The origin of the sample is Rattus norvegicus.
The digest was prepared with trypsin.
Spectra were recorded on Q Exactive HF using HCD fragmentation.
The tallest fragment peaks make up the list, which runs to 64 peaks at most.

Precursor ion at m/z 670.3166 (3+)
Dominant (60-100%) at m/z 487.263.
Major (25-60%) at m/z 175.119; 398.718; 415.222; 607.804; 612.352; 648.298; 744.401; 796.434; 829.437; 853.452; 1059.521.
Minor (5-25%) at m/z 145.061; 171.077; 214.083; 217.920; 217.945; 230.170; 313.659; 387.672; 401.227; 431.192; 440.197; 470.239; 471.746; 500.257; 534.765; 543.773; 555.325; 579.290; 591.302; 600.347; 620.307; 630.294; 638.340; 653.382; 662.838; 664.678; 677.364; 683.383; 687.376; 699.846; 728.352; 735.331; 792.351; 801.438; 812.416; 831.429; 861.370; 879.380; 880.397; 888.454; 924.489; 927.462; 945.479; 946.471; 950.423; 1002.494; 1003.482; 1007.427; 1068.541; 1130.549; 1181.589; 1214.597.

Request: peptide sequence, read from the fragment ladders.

The precursor sits at m/z 670.3166 with charge 3+, so the neutral mass is 2007.928 Da.

y ions in order from the C-terminus, measured from water plus a proton (19.018):
y1 175.119: +156.101 = R
y 487.263: +312.144 = an unresolved gap
y 600.347: +113.084 = L/I
y 687.376: +87.029 = S
y 744.401: +57.025 = G
y 831.429: +87.028 = S
y 888.454: +57.025 = G
y 945.479: +57.025 = G
y 1002.494: +57.015 = G
y 1059.521: +57.027 = G
y 1130.549: +71.028 = A
Difference between MH+ and the last y ion: 878.39 = an unresolved gap

b series (read from the N-terminus; start 1.007, a proton):
b 648.298: +647.291 = an unresolved gap
b 735.331: +87.033 = S
b 792.351: +57.020 = G
b 879.380: +87.029 = S
b 950.423: +71.043 = A

Result: {647.291}SGSAGGGGSGSL{312.144}R, incomplete where a mass is shown. L = Leu or Ile.

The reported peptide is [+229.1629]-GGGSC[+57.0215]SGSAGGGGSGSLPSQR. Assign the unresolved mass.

- [+229.1629]-GGGSC[+57.0215]: calculated 647.290, observed 647.291
- PSQ: calculated 312.143, observed 312.144
Total: 2007.923 Da calculated, 2007.928 Da from the precursor.

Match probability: 99%
Marked peaks:
y1: 175.119
y4: 487.263
y5: 600.347
y6: 687.376
y7: 744.401
y8: 831.429
y9: 888.454
y10: 945.479
y11: 1002.494
y12: 1059.521
y13: 1130.549
b5: 648.298
b6: 735.331
b7: 792.351
b8: 879.380
b9: 950.423
y4-NH3: 470.239
y10-H2O: 927.462
b5-H2O: 630.294
b8-H2O: 861.370
a5: 620.307
internal-GS: 145.061
cleaved tag: 230.170